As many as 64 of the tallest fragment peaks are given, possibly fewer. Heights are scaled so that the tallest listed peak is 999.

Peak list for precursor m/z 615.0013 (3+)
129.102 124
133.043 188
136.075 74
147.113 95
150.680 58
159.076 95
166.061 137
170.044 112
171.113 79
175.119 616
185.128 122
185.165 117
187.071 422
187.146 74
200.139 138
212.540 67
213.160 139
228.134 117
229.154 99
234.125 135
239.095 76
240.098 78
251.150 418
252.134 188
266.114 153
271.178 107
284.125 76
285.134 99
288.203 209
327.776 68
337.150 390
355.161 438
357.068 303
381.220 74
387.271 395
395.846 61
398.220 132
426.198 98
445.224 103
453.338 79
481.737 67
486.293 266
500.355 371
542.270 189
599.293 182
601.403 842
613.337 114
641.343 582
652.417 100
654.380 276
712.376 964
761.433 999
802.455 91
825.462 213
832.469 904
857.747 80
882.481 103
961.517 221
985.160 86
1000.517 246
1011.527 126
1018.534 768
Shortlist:
1. IHFSGVALGEAC[Carbamidomethyl]TIVLR - very strong, 99%
Mods: carbamidomethylation on C12
Theoretical neutral mass: 1841.9822 Da
Mass error: -0.1 ppm
Backbone bonds with an ion: 14 of 16
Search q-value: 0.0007
Annotated peaks:
133.043  immonium C(cam)
159.076  int(GE-CO)
171.113  int(VA)
175.119  y1
185.128  int(AL)
185.165  int(IV-CO)
187.071  int(GE)
213.160  int(IV)
228.134  int(GVA)
234.125  b4-H2O^2+
251.150  b2
271.178  y2-NH3
285.134  int(HF)
288.203  y2
381.220  y6^2+
387.271  y3
398.220  b3
500.355  y4
542.270  b5
601.403  y5
641.343  b6
712.376  b7
761.433  y6
825.462  b8
832.469  y7
882.481  b9
961.517  y8
1000.517  y9-H2O
1011.527  b10
1018.534  y9

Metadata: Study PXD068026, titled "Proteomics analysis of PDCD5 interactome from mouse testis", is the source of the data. In terms of species, the sample is from Mus musculus. Recorded for this sample: material: testis; genotype: wild type; extract: PDCD5 immunoprecipitate. Cleavage enzyme: trypsin. The mass spectrometer was Q Exactive Plus. Processing: isotope clusters collapsed and converted to charge 1; other peaks left as measured.